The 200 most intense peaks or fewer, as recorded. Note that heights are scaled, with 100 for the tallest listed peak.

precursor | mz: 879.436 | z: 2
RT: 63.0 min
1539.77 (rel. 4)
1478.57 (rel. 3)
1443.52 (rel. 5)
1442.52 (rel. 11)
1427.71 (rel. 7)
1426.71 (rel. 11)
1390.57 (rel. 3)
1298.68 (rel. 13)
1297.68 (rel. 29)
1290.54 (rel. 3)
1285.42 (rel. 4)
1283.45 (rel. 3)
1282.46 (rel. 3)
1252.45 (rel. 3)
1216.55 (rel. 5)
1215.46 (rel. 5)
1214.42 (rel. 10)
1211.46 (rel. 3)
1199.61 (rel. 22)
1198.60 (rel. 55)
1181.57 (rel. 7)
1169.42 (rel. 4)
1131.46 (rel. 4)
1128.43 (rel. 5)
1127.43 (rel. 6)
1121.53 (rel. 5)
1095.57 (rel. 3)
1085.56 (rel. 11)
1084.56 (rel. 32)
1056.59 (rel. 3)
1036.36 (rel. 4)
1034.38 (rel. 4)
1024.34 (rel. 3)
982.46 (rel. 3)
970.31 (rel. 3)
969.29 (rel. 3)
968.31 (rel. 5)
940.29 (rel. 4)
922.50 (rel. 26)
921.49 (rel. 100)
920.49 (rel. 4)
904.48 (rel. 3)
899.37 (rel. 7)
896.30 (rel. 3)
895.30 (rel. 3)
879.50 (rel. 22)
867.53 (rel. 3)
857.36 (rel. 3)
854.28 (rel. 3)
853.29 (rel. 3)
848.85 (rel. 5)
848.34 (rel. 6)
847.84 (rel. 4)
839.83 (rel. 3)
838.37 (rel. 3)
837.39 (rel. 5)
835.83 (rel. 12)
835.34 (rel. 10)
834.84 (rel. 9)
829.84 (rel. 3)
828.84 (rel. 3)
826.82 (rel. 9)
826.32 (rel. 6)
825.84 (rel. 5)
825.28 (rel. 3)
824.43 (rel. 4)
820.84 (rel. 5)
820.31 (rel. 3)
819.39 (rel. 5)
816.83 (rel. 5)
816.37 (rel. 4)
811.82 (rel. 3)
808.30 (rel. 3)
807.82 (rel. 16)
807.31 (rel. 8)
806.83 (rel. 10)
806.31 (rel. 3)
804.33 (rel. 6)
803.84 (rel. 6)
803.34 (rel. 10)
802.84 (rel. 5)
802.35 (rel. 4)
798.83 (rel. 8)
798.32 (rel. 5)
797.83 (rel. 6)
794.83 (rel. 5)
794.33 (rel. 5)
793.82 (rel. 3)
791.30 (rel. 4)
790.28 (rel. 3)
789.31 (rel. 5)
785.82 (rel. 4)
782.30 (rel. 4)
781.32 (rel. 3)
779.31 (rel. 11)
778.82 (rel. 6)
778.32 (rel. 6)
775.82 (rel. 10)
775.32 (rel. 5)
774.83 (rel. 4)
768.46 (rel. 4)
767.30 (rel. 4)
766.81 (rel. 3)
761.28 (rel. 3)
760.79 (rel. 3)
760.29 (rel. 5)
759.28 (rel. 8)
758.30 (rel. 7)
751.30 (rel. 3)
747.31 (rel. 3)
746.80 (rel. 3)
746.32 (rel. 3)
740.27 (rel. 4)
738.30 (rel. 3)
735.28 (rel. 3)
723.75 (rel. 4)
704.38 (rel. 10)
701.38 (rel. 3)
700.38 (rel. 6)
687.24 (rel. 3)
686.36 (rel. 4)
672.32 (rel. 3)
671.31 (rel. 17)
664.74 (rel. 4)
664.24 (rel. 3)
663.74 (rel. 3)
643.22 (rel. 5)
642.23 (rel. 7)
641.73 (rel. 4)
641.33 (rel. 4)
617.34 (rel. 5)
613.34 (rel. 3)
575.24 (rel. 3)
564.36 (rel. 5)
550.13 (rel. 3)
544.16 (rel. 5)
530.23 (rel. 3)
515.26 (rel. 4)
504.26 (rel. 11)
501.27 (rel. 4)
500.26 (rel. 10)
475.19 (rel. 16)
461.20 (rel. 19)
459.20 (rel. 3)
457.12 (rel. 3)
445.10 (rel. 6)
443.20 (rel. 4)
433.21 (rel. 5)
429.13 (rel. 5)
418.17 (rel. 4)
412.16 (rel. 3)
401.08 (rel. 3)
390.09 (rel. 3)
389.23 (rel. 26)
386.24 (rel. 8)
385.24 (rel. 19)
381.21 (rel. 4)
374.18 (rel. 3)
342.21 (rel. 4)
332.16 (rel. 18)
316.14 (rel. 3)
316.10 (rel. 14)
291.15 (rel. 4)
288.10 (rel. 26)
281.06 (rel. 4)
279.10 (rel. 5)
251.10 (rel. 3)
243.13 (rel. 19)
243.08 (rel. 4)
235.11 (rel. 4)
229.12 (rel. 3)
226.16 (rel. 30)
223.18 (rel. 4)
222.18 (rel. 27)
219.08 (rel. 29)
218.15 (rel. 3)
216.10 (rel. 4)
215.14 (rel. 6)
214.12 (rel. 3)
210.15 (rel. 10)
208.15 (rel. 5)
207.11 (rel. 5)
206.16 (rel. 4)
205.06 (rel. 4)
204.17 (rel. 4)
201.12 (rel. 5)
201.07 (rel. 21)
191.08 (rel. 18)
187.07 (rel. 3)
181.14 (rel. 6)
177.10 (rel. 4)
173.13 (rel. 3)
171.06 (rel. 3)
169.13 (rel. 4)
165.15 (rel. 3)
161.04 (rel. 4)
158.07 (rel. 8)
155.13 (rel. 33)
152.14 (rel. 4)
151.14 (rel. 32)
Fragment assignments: 181.14 y1 +R[Label:13C(6)] | 564.36 y5 | 824.43 y7 +ME | 921.49 y8 +P | 1084.56 y9 +Y | 1198.60 y10 +N | 1297.68 y11 +V | 1426.71 y12 +E | 219.08 b2 +SM | 332.16 b3 +L | 837.39 b7 | 904.48 y8-17 | 1181.57 y10-17 | 201.07 b2-18 | 191.08 a2 | 342.21 internal-LEV | 922.50 y8 isotope | 1085.56 y9 isotope | 1199.61 y10 isotope | 1298.68 y11 isotope | 1427.71 y12 isotope
Shortlist:
1. SMLEVNYPMENGIVR[Label:13C(6)] - very high
Bonds covered: 9 of 14; Protein's organism: Homo sapiens; Precursor neutral mass: 1756.857 Da; Residues whose order the peaks leave open: S1-M2, M9-E10, N11-V14

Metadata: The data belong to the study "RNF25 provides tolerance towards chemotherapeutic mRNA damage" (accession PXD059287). Material from Homo sapiens was analysed. Conditions of this sample: strain: HAP1; material: cells; dose: 5 µM; time: 4 hours; extract: diGly (ubiquitin remnant) peptide enrichment. The peptides come from proteins digested with trypsin. Tandem mass spectra were obtained on Q Exactive Plus by means of HCD fragmentation.